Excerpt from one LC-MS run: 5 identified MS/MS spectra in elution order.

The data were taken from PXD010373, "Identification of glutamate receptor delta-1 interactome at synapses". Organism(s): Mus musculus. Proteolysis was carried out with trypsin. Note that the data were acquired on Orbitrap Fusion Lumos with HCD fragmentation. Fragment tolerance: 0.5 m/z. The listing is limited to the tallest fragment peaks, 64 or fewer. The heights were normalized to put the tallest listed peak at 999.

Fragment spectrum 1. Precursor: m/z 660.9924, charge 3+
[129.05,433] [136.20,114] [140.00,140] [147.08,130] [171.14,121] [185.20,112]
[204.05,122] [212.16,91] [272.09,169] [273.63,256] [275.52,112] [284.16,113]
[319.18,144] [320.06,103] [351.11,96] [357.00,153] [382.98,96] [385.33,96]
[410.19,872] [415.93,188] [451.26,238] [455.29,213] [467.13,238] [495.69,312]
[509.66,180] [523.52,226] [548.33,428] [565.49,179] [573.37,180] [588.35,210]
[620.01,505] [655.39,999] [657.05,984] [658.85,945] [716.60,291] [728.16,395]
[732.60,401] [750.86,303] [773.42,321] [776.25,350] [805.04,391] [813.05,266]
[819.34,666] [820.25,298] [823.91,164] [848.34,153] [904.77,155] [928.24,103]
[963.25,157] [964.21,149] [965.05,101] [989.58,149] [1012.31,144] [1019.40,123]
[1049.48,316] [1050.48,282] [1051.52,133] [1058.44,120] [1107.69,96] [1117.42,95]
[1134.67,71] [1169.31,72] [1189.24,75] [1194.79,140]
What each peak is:
y1+ +K	147.08
y2+ +G	204.05
y5++ +ERG	273.63
y7+ +AD	732.60
y8+ +S	819.34
y8++	410.19
y9++ +L	467.13
y10+ +G	989.58
y16++	848.34
b3+ +REV	385.33
b6+ +LYD	776.25
b9+ +SEG	1049.48
a10+	1134.67
a1+ or y1-H2O+	129.05
y10++ or y14+++	495.69
precursor-H2O+++	655.39
immonium Y	136.20
y8+ isotope	820.25
Ranked matches: {"REVLYDSEGLSADERGGK": "very high"}
Precursor error: +0.3 ppm
Share of listed intensity explained: 37%
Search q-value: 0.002
Organism: Mus musculus

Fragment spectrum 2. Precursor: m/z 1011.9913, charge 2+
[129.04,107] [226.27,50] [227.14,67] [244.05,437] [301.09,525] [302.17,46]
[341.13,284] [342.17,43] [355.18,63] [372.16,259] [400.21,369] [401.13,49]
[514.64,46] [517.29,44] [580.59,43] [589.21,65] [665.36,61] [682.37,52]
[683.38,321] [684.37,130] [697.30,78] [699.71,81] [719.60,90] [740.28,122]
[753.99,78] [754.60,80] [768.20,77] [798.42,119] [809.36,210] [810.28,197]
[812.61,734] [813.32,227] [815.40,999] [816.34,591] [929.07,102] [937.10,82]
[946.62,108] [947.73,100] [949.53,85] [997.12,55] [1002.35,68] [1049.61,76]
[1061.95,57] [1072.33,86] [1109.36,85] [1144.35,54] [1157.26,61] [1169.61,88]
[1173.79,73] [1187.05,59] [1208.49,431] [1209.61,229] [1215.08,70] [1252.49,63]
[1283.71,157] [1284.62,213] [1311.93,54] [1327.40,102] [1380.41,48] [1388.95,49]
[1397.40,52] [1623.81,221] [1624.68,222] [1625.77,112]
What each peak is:
y5+	589.21
y7+ +PE	815.40
y12+	1283.71
y13++ +N	699.71
y15+ +PE	1623.81
y15++	812.61
b2+ +NE	244.05
b3+ +G	301.09
b4+ +V	400.21
b7+ +PEN	740.28
b11+	1109.36
b12+ +V	1208.49
y7-NH3+	798.42
y11-NH3+	1169.61
b2-NH3+	227.14
b18-H2O++	937.10
a4+	372.16
a8+	809.36
b4+ isotope	401.13
y7+ isotope	816.34
b12+ isotope	1209.61
y15+ isotope	1624.68
Ranked matches: {"NEGVPENPSNAVPEKTQVN": "very high"}
Precursor error: +1.3 ppm
Share of listed intensity explained: 61%
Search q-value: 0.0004
Organism: Mus musculus

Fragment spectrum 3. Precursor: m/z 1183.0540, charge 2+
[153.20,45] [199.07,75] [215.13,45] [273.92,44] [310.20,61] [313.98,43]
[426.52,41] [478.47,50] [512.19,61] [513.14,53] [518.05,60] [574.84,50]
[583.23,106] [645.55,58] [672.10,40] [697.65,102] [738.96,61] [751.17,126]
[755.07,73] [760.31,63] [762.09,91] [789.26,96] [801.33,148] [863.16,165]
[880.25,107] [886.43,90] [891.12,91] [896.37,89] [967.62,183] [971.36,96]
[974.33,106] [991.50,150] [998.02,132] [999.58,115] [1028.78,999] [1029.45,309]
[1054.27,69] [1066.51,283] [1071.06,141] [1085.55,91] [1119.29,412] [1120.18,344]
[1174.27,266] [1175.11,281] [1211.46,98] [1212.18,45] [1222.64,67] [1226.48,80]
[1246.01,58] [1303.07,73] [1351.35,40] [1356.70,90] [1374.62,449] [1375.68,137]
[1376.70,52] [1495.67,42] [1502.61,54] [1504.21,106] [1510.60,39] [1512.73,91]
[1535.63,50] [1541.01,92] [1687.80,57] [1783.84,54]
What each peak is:
y2+ +YK	310.20
y4+ +SD	512.19
y5+ +A	583.23
y13+	1374.62
y14+ +K	1502.61
y16+ +GQ	1687.80
b8+	863.16
b9+ +K	991.50
b14+	1512.73
b20++	1028.78
y13-H2O+	1356.70
b9-NH3+	974.33
b14-NH3+	1495.67
precursor-H2O++	1174.27
y13+ isotope	1375.68
Ranked matches: {"FSWGAEGQKPGFGYGGRASDYK": "high"}
Precursor error: +0.5 ppm
Share of listed intensity explained: 36%
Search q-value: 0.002

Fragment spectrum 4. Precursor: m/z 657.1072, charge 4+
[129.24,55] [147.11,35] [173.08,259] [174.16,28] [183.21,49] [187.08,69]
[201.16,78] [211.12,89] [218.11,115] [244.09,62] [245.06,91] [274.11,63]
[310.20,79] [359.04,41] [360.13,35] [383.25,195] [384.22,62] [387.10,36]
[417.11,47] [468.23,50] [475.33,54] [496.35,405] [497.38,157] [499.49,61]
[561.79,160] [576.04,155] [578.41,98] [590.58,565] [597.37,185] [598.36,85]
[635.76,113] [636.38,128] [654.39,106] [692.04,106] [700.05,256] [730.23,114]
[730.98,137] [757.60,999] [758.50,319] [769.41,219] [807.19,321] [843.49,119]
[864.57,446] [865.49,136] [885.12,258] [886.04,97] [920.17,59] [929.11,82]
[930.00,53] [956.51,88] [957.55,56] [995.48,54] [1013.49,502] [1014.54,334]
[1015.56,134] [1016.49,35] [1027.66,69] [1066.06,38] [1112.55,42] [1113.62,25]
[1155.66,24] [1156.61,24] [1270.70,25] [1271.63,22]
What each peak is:
y1+ +K	147.11
y2+ +A	218.11
y4+ +KE	475.33
y8+	843.49
y9+ +L	956.51
y10+ +A	1027.66
y11+ +Q	1155.66
y11++	578.41
y12+ +D	1270.70
y12++	635.76
y13++ +Q	700.05
y14++ +D	757.60
y15++ +V	807.19
y16++ +D	864.57
y17++ +E	929.11
b3+ +RII	383.25
b4+ +I	496.35
b5+ +T	597.37
b6+ +G	654.39
b7+ +D	769.41
b9+ +ED	1013.49
b10+ +V	1112.55
y2-NH3+	201.16
b9-H2O+	995.48
b3+ isotope	384.22
b4+ isotope	497.38
b5+ isotope	598.36
y9+ isotope	957.55
b9+ isotope	1014.54
b10+ isotope	1113.62
y12+ isotope	1271.63
Ranked matches: {"RIIITGDEDVDQDQALALAIKEAK": "very high"}
Precursor error: -0.9 ppm
Share of listed intensity explained: 60%
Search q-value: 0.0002
Organism: Mus musculus

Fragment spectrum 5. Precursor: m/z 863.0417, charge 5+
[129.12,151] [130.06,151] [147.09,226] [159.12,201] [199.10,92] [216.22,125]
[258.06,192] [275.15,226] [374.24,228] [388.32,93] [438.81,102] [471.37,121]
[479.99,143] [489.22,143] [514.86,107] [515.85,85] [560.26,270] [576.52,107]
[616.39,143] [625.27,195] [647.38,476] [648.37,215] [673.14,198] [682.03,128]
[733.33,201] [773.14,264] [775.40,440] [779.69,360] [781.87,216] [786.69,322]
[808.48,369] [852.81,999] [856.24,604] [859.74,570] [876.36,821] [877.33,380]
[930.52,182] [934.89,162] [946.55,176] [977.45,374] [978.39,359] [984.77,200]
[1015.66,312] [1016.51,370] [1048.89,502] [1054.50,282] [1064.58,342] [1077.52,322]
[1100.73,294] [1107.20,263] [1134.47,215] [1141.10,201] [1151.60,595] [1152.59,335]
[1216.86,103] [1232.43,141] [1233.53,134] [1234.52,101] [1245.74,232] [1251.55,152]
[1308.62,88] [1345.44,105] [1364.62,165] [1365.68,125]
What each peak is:
y1+ +K	147.09
y2+ +Q	275.15
y3+ +V	374.24
y4+ +W	560.26
y5+ +S	647.38
y6+ +Q	775.40
y6++	388.32
y7+ +T	876.36
y7++	438.81
y8+ +T	977.45
y9+ +S	1064.58
y10+ +S	1151.60
y10++	576.52
y13+ +GGV	1364.62
b2+ +QS	216.22
b5+ +SGE	489.22
b12++	625.27
b13++ +I	682.03
b15++ +LS	781.87
b30+++	1054.50
b36+++	1251.55
y1-H2O+	129.12
y1-NH3+	130.06
y2-NH3+	258.06
y10-NH3+	1134.47
b2-NH3+	199.10
y34+++ or b12-NH3+	1232.43
precursor-H2O^5	859.74
immonium W	159.12
y5+ isotope	648.37
y7+ isotope	877.33
y10+ isotope	1152.59
y13+ isotope	1365.68
Ranked matches: {"QSSGEKLMDGSEILSLLESARKPTEFIGGVSSTTQSWVQK": "high"}
Precursor error: -0.4 ppm
Share of listed intensity explained: 51%
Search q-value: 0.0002
Organism: Mus musculus